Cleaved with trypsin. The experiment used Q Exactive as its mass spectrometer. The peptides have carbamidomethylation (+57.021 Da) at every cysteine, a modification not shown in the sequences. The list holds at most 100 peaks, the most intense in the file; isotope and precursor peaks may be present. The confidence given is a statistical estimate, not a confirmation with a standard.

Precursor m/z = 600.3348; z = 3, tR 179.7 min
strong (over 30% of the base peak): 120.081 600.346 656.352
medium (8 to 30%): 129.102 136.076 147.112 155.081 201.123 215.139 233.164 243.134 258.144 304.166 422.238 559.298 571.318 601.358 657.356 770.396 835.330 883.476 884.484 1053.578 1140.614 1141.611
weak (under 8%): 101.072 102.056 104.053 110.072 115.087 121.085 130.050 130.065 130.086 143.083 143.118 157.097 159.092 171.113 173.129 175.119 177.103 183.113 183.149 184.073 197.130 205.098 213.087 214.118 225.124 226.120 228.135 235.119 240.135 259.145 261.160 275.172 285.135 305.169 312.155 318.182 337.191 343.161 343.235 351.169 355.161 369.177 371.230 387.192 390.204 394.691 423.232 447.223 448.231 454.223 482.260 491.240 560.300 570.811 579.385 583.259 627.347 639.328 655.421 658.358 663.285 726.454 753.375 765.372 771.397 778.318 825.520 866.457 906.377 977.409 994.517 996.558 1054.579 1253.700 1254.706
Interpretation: VGFLEISGLLNPHFQK, 99%
Modifications: none
Theoretical neutral mass: 1797.9778 Da
Mass error: +2.7 ppm
Intensity explained: 68%
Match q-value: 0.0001
Order taken from the database: V1-G2, L4-E5
Annotation: 101.072 is immonium Q, 102.056 is immonium E, 110.072 is immonium H, 120.081 is immonium F, 121.085 is immonium F iso1, 129.102 is a2, 130.086 is y1-NH3, 143.118 is int GL-CO, 147.112 is y1, 157.097 is b2, 171.113 is int GL, 173.129 is int IS-CO, 177.103 is int GF-CO, 183.113 is int IS-H2O, 201.123 is int IS, 205.098 is int GF, 215.139 is int LE-CO, 225.124 is int LE-H2O, 228.135 is int LN, 233.164 is int FL-CO, 235.119 is int PH, 243.134 is int LE, 258.144 is y2-NH3, 259.145 is y2-NH3 iso1, 261.160 is int FL, 275.172 is y2, 285.135 is int HF, 304.166 is b3, 305.169 is b3 iso1, 318.182 is int GFL, 371.230 is int ISGL, 390.204 is int FLE, 422.238 is y3, 447.223 is int GFLE, 448.231 is int GFLE iso1, 559.298 is y4, 560.300 is y4 iso1, 570.811 is y10++, 627.347 is y11++, 639.328 is y5-NH3, 656.352 is y5, 657.356 is y5 iso1, 658.358 is y5 iso2, 770.396 is y6, 771.397 is y6 iso1, 866.457 is y7-NH3, 883.476 is y7, 884.484 is y7 iso1, 996.558 is y8, 1053.578 is y9, 1054.579 is y9 iso1, 1140.614 is y10, 1141.611 is y10 iso1, 1253.700 is y11, 1254.706 is y11 iso1